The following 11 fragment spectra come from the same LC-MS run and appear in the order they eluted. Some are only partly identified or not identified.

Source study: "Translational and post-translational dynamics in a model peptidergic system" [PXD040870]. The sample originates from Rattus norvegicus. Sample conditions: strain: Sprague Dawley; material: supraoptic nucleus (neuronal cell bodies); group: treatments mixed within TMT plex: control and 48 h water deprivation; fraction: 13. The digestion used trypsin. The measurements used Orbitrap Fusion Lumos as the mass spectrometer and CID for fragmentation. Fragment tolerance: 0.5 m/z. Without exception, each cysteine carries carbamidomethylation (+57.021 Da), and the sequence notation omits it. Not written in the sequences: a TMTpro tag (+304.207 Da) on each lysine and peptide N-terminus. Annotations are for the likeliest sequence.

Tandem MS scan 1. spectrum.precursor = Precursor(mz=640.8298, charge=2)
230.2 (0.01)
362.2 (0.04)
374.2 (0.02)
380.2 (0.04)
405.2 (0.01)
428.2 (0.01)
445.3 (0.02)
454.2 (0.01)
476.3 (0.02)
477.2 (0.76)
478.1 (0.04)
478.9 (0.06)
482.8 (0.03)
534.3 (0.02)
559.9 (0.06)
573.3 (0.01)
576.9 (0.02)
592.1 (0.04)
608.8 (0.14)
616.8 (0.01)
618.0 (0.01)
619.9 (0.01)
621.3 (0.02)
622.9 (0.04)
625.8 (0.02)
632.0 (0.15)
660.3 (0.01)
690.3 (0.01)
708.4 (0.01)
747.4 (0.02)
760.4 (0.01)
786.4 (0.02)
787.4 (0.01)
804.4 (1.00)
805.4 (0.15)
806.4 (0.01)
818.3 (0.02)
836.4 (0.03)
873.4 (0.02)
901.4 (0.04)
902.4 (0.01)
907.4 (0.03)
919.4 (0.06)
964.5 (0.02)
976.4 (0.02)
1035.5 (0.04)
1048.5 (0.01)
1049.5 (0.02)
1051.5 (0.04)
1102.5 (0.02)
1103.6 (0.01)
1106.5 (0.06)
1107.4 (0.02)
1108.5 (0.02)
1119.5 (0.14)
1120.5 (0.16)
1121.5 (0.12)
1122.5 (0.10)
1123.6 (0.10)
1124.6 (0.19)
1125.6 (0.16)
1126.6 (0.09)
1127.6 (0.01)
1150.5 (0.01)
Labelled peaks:
362.2  b1
445.3  y5
477.2  b2
478.1  b2 M+1
632.0  parent-H2O 2+
804.4  y9
805.4  y9 M+1
836.4  b6
901.4  y10-H2O
907.4  b7
919.4  y10
1035.5  b9
1106.5  b10
1107.4  b10 M+1
Hits:
* GN(+0.98)GSSQAGAAR (prob. 99%)
Mass error: +0.7 ppm
Explained intensity: 55%
Bond coverage: 6 of 10
Taxon: Rattus norvegicus
Precursor neutral mass: 1279.645 Da
Residues the ladder does not order: G3-Q6, G8-A9

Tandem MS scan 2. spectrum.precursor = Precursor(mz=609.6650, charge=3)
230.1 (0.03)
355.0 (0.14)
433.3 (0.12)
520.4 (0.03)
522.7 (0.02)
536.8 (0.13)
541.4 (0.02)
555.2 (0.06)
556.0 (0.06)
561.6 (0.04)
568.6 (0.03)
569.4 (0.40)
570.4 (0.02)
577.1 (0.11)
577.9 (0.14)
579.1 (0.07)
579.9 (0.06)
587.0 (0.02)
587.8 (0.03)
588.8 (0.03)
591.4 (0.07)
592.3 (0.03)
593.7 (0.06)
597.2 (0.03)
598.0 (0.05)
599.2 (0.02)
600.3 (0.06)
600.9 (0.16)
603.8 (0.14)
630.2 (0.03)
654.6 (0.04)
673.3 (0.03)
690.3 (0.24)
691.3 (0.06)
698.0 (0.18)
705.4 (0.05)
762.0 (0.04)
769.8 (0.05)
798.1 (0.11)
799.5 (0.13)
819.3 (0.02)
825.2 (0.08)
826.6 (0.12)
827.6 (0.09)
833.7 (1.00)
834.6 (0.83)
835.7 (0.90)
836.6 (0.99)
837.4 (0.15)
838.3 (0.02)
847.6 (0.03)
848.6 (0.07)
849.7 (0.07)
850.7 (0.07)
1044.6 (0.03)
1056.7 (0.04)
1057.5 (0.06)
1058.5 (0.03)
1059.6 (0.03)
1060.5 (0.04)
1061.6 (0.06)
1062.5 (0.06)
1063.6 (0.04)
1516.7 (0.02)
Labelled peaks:
433.3  y5 or b1
520.4  b2
569.4  b5 2+
577.1  b3
603.8  parent-H2O 3+
654.6  y10 2+
690.3  y7
691.3  y7 M+1
698.0  y11 2+ or b7 2+
705.4  b4
769.8  b9 2+
Hits:
* QSGQKPCGSGGR (prob. 99%)
Mass error: +1.0 ppm
Explained intensity: 18%
Bond coverage: 5 of 11
Precursor neutral mass: 1825.973 Da
Residues the ladder does not order: Q1-S2, P6-S9, G10-R12

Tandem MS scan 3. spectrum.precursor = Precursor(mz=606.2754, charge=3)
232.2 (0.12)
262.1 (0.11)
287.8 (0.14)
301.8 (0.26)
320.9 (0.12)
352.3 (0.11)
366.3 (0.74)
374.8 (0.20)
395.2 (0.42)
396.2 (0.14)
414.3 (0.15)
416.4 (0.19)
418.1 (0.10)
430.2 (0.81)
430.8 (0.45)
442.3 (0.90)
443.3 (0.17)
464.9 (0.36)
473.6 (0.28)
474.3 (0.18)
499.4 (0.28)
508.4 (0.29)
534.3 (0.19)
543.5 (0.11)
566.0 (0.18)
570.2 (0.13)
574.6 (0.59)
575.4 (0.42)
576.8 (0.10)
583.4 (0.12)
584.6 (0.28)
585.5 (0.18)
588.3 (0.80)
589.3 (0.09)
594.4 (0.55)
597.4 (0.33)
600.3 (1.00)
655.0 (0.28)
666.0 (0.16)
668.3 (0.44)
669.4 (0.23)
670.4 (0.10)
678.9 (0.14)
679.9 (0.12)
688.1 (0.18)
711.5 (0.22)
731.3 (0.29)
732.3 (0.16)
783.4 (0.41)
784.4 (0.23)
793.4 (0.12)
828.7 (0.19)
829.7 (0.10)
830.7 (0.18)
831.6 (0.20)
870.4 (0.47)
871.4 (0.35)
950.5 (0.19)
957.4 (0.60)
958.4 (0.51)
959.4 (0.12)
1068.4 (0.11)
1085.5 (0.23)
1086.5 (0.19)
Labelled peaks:
232.2  y2
301.8  b2 2+
366.3  b3 2+
395.2  y3
396.2  y3 M+1
414.3  a1
430.2  b4 2+
442.3  b1
443.3  b1 M+1
473.6  b5 2+
508.4  y4 or b6-H2O 2+
543.5  y9 2+
574.6  b7 2+
655.0  b8 2+
668.3  y5
669.4  y5 M+1
688.1  y11 2+
711.5  b9 2+
731.3  b3
732.3  b3 M+1
783.4  y6
784.4  y6 M+1
870.4  y7
957.4  y8
1068.4  y9-NH3
1085.5  y9
1086.5  y9 M+1
Hits:
* HCEQSSDCIYGR with an M+1 precursor (prob. 99%)
Explained intensity: 50%
Bond coverage: 10 of 11
Taxon: Rattus norvegicus
Precursor neutral mass: 1815.804 Da (M+1 peak)
Residues the ladder does not order: G11-R12

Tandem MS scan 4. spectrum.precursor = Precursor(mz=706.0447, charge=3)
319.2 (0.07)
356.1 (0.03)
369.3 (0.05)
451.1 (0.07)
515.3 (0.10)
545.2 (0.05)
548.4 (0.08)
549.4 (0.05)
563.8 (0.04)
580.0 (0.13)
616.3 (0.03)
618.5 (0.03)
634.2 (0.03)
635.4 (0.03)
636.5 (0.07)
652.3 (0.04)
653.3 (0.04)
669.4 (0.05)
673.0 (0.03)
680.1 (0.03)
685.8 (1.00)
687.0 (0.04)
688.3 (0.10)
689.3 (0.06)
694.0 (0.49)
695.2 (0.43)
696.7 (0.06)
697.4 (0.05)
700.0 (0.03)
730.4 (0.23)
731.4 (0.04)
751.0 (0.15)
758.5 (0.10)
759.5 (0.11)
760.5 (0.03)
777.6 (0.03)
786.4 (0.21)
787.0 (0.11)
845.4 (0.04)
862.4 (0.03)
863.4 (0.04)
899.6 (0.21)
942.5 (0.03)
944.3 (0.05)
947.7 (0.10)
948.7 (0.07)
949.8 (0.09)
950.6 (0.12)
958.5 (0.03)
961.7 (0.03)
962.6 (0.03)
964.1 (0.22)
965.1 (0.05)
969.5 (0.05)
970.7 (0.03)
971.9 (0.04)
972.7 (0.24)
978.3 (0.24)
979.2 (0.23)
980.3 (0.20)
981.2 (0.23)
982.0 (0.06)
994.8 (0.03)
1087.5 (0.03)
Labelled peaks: -
Hits: no reliable match
Precursor neutral mass: 2115.112 Da

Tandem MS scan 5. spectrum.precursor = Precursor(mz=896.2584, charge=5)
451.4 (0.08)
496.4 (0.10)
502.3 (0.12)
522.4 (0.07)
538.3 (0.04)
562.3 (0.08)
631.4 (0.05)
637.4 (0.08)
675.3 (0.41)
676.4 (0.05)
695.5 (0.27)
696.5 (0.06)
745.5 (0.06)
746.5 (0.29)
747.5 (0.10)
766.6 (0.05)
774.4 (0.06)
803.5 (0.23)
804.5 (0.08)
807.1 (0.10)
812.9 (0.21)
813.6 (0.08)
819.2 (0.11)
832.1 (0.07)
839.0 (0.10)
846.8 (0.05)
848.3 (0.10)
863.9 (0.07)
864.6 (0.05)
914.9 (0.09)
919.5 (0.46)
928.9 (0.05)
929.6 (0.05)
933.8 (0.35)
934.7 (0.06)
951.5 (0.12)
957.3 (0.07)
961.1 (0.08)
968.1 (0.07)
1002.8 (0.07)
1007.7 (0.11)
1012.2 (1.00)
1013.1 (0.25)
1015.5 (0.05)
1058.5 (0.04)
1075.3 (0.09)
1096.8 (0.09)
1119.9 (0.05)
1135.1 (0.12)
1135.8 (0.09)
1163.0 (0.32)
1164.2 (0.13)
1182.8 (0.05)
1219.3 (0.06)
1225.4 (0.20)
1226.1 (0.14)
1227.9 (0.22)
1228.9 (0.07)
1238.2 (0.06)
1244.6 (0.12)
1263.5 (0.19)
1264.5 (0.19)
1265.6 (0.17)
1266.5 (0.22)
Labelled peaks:
451.4  y1
496.4  y6 2+
522.4  y2
562.3  b3
637.4  y3
675.3  b4
676.4  b4 M+1
746.5  b5
747.5  b5 M+1
766.6  y4
803.5  b6
804.5  b6 M+1
968.1  b16 2+
1096.8  y20 3+
1135.1  y21 3+
1163.0  b24 3+
1164.2  y22 3+
1225.4  y24 3+
1227.9  b18 2+
1244.6  y25 3+
Hits:
* VSALAGPSSDDENEEESKPEKEDEPQEDAK with an M+1 precursor (prob. 98%)
Explained intensity: 33%
Bond coverage: 14 of 29
Taxon: Rattus norvegicus
Precursor neutral mass: 4476.256 Da (M+1 peak)
Residues the ladder does not order: V1-A3, P7-S8, D11-E16, S17-K18, P19-E24, P25-Q26

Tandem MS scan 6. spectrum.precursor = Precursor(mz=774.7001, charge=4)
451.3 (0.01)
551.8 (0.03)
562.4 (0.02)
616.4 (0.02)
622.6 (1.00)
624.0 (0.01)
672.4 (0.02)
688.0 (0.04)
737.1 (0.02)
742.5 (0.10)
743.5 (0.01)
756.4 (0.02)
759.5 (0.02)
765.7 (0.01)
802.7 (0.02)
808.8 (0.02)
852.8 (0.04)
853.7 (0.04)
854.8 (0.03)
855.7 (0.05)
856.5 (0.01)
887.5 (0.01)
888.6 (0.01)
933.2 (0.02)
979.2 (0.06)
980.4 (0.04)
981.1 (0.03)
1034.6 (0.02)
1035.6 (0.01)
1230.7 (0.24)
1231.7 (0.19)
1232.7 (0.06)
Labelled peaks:
562.4  b2
622.6  b8 3+
672.4  y6
742.5  y7-NH3
743.5  y7-NH3 M+1
759.5  y7
887.5  y8
1034.6  y9
1035.6  y9 M+1
1230.7  y11
1231.7  y11 M+1
Hits:
* QEEKPKPDPVFQSPSTVLR with an M+1 precursor (prob. 99%)
Explained intensity: 74%
Bond coverage: 6 of 18
Precursor neutral mass: 3094.771 Da (M+1 peak)
Residues the ladder does not order: Q1-E2, E3-D8, P9-V10, P14-R19

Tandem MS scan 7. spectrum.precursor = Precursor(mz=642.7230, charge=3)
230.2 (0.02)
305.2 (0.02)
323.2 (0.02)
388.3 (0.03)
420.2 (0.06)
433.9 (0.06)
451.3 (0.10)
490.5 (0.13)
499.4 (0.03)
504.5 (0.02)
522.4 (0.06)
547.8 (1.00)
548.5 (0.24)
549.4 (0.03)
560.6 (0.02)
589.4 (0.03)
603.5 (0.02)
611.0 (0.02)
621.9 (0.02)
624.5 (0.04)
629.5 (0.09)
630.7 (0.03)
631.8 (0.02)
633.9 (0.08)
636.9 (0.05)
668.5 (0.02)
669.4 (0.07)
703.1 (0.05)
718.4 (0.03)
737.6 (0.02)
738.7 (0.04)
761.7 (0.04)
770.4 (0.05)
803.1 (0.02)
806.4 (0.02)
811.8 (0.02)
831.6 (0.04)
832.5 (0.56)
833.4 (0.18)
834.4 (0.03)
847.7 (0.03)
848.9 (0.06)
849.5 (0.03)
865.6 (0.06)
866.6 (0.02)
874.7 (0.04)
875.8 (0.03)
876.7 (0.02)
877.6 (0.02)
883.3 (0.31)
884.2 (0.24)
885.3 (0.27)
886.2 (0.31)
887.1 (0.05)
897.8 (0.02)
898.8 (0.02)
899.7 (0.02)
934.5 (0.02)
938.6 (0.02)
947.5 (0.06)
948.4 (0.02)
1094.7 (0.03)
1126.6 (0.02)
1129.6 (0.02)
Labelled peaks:
433.9  b2 2+
451.3  y1
490.5  b3 2+
522.4  y2
547.8  b4 2+
629.5  b5 2+
669.4  y3
703.1  b6 2+
738.7  b7 2+
832.5  y4
833.4  y4 M+1
849.5  b2-NH3
947.5  y5
948.4  y5 M+1
1094.7  b4
Hits:
* KELN(+0.98)YFAK (prob. 99%)
Mass error: +1.4 ppm
Explained intensity: 48%
Bond coverage: 6 of 7
Taxon: Rattus norvegicus
Precursor neutral mass: 1925.147 Da
Residues the ladder does not order: K1-E2

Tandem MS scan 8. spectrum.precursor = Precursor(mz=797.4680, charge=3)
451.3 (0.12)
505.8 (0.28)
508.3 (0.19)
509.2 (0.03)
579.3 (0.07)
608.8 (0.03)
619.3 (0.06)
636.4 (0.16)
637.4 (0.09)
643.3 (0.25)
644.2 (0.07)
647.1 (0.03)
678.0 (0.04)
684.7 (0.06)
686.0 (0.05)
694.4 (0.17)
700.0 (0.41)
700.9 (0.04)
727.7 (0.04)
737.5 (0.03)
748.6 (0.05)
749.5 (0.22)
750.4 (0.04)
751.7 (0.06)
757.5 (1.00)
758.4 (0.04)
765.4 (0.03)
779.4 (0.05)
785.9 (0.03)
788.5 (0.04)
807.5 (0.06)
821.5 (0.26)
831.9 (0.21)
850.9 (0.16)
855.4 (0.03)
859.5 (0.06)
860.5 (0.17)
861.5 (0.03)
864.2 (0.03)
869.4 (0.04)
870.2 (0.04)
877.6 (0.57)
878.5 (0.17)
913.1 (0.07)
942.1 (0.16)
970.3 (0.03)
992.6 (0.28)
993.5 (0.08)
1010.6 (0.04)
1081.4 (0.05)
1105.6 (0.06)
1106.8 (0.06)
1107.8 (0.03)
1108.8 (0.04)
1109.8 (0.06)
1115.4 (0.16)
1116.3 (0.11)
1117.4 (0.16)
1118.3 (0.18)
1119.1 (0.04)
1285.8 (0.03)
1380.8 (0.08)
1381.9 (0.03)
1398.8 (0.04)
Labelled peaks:
451.3  y1
505.8  b4 2+
508.3  y2
509.2  y2 M+1
579.3  b5 2+
619.3  y3-NH3
636.4  y3
643.3  b6 2+
700.0  b7 2+
737.5  b1
749.5  y4
750.4  y4 M+1
757.5  b8 2+
821.5  b9 2+
859.5  y5-H2O
860.5  y5-NH3
861.5  y5-NH3 M+1
877.6  y5
942.1  b11 2+
992.6  y6
1010.6  b4
1105.6  y7
1285.8  b6
1380.8  y9
1381.9  y9 M+1
1398.8  b7
Hits:
* KGTDFQLN(+0.98)QLQGK (prob. 95%)
Mass error: +1.5 ppm
Explained intensity: 63%
Bond coverage: 10 of 12
Precursor neutral mass: 2389.382 Da
Residues the ladder does not order: G2-D4

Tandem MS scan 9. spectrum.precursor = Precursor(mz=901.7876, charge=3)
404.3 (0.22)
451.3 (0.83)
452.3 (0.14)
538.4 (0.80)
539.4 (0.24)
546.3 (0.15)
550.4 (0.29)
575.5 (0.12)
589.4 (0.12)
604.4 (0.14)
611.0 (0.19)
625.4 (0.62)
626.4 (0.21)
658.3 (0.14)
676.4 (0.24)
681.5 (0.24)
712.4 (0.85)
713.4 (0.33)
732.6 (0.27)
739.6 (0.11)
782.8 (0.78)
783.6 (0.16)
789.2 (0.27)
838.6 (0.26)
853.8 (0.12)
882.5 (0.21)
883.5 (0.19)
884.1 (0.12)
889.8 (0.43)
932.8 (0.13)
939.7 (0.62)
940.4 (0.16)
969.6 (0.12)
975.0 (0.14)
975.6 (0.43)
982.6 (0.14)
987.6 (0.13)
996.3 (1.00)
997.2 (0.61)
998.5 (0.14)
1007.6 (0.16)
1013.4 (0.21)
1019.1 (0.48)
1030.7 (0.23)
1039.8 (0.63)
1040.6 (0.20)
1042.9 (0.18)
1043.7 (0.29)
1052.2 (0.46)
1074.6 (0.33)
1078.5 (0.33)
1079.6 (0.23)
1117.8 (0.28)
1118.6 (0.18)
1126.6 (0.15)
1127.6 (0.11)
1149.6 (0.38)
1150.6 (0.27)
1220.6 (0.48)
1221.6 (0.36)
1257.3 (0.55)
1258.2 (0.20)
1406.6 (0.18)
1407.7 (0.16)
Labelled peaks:
404.3  b1
451.3  y1
452.3  y1 M+1
538.4  y2
539.4  y2 M+1
604.4  b3
625.4  y3
626.4  y3 M+1
712.4  y4
732.6  b13 2+
789.2  b14 2+
853.8  b15 2+
882.5  y6
884.1  y16 2+
939.7  b17 2+
996.3  b18 2+
1007.6  b7
1030.7  b19-H2O 2+
1039.8  b19 2+
1078.5  b8
1079.6  b8 M+1
1126.6  y8
1127.6  y8 M+1
1149.6  b9
1150.6  b9 M+1
1220.6  b10
1221.6  b10 M+1
1406.6  b12
1407.7  b12 M+1
Hits:
* VAEN(+0.98)GCAAAAGEGLEDGLSSSK with an M+1 precursor (prob. 90%)
Explained intensity: 53%
Bond coverage: 17 of 21
Taxon: Rattus norvegicus
Precursor neutral mass: 2702.341 Da (M+1 peak)
Residues the ladder does not order: A2-E3, N4-C6, G11-E12

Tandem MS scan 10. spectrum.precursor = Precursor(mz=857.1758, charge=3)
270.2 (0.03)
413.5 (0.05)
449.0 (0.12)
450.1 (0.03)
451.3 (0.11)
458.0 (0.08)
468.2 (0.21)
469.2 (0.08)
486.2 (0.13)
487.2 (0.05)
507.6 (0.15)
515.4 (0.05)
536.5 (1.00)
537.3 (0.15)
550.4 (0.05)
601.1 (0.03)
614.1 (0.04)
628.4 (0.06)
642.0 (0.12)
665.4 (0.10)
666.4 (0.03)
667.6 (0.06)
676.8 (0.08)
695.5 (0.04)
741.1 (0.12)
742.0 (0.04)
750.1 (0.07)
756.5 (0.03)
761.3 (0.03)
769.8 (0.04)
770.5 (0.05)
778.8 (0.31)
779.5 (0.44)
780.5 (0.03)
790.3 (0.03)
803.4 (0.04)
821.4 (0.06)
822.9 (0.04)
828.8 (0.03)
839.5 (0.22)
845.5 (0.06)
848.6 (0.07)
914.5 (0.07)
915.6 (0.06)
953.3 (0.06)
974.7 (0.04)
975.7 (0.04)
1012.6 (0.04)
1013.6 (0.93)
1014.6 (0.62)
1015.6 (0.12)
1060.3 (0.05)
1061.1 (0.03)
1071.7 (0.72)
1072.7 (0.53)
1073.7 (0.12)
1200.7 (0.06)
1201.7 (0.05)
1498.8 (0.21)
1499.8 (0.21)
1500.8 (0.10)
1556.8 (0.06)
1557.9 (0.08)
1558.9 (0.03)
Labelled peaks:
451.3  y1
507.6  b7 2+
515.4  b2
536.5  y7 2+
550.4  y2
628.4  b3
642.0  b10 2+
665.4  y3
666.4  y3 M+1
741.1  b12-H2O 2+
750.1  b12 2+
756.5  b4
778.8  y12 2+
914.5  b6
974.7  y6
1013.6  b7
1014.6  b7 M+1
1060.3  b18 2+
1071.7  y7
1072.7  y7 M+1
1200.7  y8
1201.7  y8 M+1
1498.8  b12
1499.8  b12 M+1
1556.8  y12
Hits:
* PLLQSAVPATSEPPVLDVK (prob. 99%)
Mass error: +1.2 ppm
Explained intensity: 65%
Bond coverage: 12 of 18
Taxon: Rattus norvegicus
Precursor neutral mass: 2568.506 Da
Residues the ladder does not order: P1-L2, S5-A6, P8-T10, P14-L16

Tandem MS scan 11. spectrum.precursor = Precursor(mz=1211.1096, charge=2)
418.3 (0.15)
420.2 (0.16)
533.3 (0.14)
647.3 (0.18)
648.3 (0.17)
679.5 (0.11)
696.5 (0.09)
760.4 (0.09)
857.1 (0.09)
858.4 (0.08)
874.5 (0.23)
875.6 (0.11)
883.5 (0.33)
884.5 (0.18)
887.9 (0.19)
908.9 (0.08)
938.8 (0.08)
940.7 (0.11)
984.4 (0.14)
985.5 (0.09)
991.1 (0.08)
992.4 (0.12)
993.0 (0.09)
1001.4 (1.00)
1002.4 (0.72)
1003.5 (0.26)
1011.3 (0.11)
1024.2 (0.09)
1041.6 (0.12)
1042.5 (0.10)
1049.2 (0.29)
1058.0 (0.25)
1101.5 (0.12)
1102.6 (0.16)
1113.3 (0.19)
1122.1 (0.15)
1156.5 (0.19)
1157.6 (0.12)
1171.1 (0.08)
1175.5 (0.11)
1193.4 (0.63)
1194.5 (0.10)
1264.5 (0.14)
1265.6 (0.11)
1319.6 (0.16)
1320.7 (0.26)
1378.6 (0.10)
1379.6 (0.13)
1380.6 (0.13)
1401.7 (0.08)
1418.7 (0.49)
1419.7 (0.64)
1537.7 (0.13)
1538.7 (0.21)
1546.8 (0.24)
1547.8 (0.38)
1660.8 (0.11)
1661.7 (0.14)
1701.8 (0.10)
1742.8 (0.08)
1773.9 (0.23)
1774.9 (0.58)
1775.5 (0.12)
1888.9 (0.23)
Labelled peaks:
418.3  b1
420.2  y3
533.3  y4
647.3  y5
760.4  y6
858.4  y7-NH3
883.5  b5
884.5  b5 M+1
1003.5  y8
1041.6  b7
1102.6  y9
1156.5  b8
1157.6  b8 M+1
1265.6  y10
1319.6  b9
1380.6  y11
1401.7  b10-NH3
1418.7  b10
1538.7  y13
1546.8  b11
1661.7  b12
1701.8  y14
1774.9  b13
1888.9  b14
Hits:
* ISNTYGTDYVQN(+0.98)LNLLQC (prob. 60%)
* ISNTYGTDYVQ(+0.98)NLNLLQC (prob. 10%)
* ISNTYGTDYVQNLN(+0.98)LLQC (prob. 10%)
* ISNTYGTDYVQNLNLLQC with an M+1 precursor (prob. 5%)
* another sequence or form (prob. 15%)
Taxon: Rattus norvegicus
Precursor neutral mass: 2420.205 Da